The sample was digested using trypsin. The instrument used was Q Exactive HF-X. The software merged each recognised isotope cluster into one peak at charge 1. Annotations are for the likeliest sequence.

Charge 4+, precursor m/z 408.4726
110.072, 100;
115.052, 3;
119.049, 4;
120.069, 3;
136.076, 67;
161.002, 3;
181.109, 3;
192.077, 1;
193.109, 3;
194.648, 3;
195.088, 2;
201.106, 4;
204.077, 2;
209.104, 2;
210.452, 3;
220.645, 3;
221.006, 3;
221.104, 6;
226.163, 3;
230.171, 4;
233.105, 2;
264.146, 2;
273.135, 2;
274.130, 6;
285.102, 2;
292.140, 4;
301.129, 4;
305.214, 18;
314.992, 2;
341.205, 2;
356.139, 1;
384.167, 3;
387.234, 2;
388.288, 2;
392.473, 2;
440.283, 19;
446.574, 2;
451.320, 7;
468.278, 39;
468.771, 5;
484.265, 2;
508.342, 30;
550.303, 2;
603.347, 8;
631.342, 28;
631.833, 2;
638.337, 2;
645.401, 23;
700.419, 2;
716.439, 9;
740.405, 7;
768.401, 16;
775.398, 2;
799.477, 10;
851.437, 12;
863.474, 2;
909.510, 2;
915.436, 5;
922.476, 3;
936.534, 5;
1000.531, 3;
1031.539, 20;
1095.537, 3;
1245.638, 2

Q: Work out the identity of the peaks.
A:
451.320: y(1) +K(tmtpro)
226.163: y(1)(2+)
508.342: y(2) +G
645.401: y(3) +H
716.439: y(4) +A
863.474: y(5) +M(ox)
1000.531: y(6) +H
468.278: b(1) +(tmtpro)-Y
631.342: b(2) +Y
768.401: b(3) +H
915.436: b(4) +M(ox)
799.477: y(5)-CH4SO
936.534: y(6)-CH4SO
851.437: b(4)-CH4SO
922.476: b(5)-CH4SO
440.283: a(1)
603.347: a(2)
740.405: a(3)
392.473: p-CH4SO(4+)
181.109: AH-CO internal
195.088: HG internal
209.104: AH internal
273.135: YH-CO internal
285.102: HM(ox) internal
301.129: YH internal
356.139: HM(ox)A internal
110.072: imm. H
136.076: imm. Y
305.214: tag ion

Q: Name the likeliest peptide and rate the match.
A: (tmtpro)-YYHM(ox)AHGK(tmtpro) [0.99]

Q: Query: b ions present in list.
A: b1, b2, b3 and b4.

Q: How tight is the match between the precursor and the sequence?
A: The deviation from the calculated m/z of 408.4718 is +1.8 ppm.

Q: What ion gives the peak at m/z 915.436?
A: The peak at m/z 915.436 is assigned to b(4), which represents the first 4 residues (YYHM), charge 1+.